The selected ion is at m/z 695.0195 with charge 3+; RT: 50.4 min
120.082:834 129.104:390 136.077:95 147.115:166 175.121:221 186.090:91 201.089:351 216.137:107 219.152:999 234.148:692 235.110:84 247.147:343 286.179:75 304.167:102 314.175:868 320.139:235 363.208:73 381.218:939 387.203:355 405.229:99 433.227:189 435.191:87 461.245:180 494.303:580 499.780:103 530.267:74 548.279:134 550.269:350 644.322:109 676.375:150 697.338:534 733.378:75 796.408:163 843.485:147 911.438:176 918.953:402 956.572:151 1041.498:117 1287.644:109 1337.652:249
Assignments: 120.082 = imm. F, 136.077 = imm. Y, 175.121 = y1, 186.090 = int. GQ, 219.152 = a2, 247.147 = b2, 304.167 = b3, 387.203 = y3, 530.267 = b10++, 550.269 = y4, 644.322 = b12++, 697.338 = y5, 733.378 = y12++, 796.408 = y6, 911.438 = y7, 918.953 = y16++, 1287.644 = b12, 1337.652 = y11
Peptide matches:
- FVGQGEKPTDLDVFYPDR [very strong, 99%]
Molecular formula: C95H139N23O30 | Calculated mass: 2082.0058 Da | Error: +14.8 ppm | Share of listed intensity explained: 47% | Backbone bonds with an ion: 11 of 17 | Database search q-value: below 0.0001 | Precursor neutral mass: 2082.037 Da | Stretches of unproven order: F1-V2, Q4-E6, P8-D10, P16-D17

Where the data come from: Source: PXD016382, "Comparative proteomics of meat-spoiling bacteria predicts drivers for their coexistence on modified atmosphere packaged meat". Experimental condition: material: bacterial cells; medium: meat simulation medium; time: exponential growth phase. Enzyme: trypsin. Spectra from Q Exactive HF-X, fragmentation method HCD.